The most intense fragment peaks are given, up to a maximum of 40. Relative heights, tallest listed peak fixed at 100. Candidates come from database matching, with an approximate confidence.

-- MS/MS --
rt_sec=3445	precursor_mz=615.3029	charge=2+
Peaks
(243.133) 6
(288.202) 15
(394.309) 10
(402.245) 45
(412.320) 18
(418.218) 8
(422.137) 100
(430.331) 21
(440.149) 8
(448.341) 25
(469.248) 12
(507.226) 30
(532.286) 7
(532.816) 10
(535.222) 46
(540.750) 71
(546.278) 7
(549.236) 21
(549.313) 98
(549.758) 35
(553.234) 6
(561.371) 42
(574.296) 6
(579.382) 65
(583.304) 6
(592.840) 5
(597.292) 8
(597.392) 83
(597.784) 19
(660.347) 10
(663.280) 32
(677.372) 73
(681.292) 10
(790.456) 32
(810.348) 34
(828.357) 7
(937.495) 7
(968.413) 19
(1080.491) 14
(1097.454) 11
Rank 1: EYM(+15.99)IQFNRL (very high)
PTMs: oxidation on M3
Calculated monoisotopic mass: 1228.5910 Da
Explained intensity: 63%
Precursor neutral mass: 1228.591 Da
Fragment annotation: 288.202 (y2), 402.245 (y3), 549.313 (y4), 677.372 (y5), 790.456 (y6), 937.495 (y7), 469.248 (y7^2), 440.149 (b3), 553.234 (b4), 681.292 (b5), 828.357 (b6), 549.758 (b8^2), 532.286 (y4-17), 660.347 (y5-17), 422.137 (b3-18), 535.222 (b4-18), 663.280 (b5-18), 810.348 (b6-18), 1080.491 (b8-18), 540.750 (b8-18^2), 583.304 (prec-64^2), 418.218 (int FNR), 546.278 (int QFNR)

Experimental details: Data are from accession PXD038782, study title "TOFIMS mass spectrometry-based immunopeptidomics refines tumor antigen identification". organism=Homo sapiens. Conditions of this sample: extract: HLA ligand immunoaffinity purification; method: Orbitrap Fusion Lumos DDA. No protease step here; the peptides were measured undigested. Note that fragmentation was by CID.